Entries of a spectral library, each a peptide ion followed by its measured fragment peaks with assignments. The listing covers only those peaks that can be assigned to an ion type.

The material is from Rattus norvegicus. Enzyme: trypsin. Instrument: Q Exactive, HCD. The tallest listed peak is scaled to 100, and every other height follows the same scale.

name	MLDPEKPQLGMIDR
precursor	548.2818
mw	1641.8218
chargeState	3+
Product m/z	Abundance	Annotation
175.1191	12.7	y1
185.0921	5.2	int. DP-28
199.1077	8.7	int. PE-28
213.0861	4.2	int. DP
217.1366	58.0	a2
226.1185	4.2	int. PQ
227.1021	13.1	int. PE
240.1343	11.6	int. EK-18
245.1315	9.2	b2
258.1445	3.5	int. EK
324.1188	3.6	int. DPE-18
342.1292	7.2	int. DPE
355.1965	10.9	int. PEK
360.1579	5.9	b3
461.7259	41.5	b8-17^2+
465.2461	4.3	y8^2+
529.2952	13.9	y9^2+
591.2901	12.7	y5
642.3422	35.2	y11^2+
699.8568	7.1	y12^2+
704.3783	9.1	y6
756.3899	4.5	y13^2+
811.4083	4.0	b7
832.4302	5.6	y7
929.4855	100.0	y8
1057.5747	7.1	y9
1186.6229	3.9	y10
Assignment confidence: almost certain, 99%

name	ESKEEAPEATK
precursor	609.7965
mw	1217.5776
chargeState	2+
Product m/z	Abundance	Annotation
147.1122	30.4	y1
198.1227	4.9	int. SK-18
216.1340	20.3	int. SK
227.1018	15.4	int. PE
230.1486	5.6	y2-18
248.1597	44.4	y2
298.1379	17.2	int. EAP
319.1967	34.6	y3
327.1648	14.4	b3-18
345.1750	9.7	b3
399.1874	10.5	int. PEAT
456.2067	32.6	b4-18
474.2160	13.0	b4
493.2435	13.0	y9-17^2+
501.7574	39.3	y9^2+
545.2894	100.0	y5
585.2491	17.8	b5-18
598.3139	5.2	y6-18
600.7885	97.7	precursor-18^2+
603.2546	4.7	b5
616.3268	63.0	y6
656.2886	23.8	b6-18
727.3559	13.3	y7-18
745.3682	54.0	y7
856.4031	18.8	y8-18
874.4128	82.0	y8
882.3768	11.3	b8-18
953.4146	9.8	b9-18
971.4304	4.1	b9
1002.5051	9.2	y9
Assignment confidence: almost certain, 99%